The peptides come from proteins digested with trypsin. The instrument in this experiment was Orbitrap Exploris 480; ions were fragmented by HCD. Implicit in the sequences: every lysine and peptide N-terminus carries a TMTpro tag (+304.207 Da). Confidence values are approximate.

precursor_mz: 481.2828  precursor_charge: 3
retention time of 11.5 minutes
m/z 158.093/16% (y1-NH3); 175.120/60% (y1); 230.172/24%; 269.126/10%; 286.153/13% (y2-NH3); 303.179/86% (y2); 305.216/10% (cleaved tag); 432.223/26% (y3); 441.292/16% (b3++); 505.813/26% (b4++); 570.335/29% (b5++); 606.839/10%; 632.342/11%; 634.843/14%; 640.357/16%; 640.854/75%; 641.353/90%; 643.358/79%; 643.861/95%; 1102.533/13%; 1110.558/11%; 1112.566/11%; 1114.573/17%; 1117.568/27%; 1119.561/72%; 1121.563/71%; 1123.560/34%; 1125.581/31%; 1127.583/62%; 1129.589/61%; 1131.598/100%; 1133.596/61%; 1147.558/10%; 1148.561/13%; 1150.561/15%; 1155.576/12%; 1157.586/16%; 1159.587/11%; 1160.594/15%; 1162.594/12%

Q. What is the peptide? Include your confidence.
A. GSKEEQR, 0.90; SAKDEQR, 0.05